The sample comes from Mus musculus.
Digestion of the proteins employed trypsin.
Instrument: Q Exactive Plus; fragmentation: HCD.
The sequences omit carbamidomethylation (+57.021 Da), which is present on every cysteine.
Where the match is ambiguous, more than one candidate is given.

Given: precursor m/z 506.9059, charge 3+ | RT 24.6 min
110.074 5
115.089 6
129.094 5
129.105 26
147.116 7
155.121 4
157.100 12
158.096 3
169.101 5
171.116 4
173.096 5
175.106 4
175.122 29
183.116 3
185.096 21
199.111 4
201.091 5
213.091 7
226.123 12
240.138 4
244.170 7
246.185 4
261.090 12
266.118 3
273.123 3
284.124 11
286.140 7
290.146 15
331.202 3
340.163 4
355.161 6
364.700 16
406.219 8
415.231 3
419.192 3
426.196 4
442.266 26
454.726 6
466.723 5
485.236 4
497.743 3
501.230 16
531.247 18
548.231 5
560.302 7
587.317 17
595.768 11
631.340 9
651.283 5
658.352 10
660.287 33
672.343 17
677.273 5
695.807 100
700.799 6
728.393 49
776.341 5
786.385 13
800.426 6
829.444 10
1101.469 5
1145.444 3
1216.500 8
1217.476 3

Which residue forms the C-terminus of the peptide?
R = arginine.

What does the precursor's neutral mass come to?
Take the m/z, subtract 1.00728, multiply what remains by 3, and you get 1517.696 Da.

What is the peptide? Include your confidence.
KAEEERVEEEDR (99%)

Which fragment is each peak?
695.807 y11(2+)
660.287 y10(2+)
531.247 y8(2+)
501.230 p-NH3(3+)
290.146 y2
595.768 y9(2+)
466.723 y7(2+)
776.341 y6
677.273 y5
548.231 y4
201.091 y3-H2O(2+)
651.283 y10-H2O(2+)
419.192 y3

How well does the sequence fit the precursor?
Error +0.1 ppm vs. calculated m/z 506.9059.

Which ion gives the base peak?
m/z 695.807 is y11(2+): the last 11 residues (AEEERVEEEDR), charge 2+.

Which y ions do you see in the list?
y2, y3, y4, y5, y6, y7, y8, y9, y10 and y11.

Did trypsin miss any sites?
Number missed: 2, directly after K1 and R6.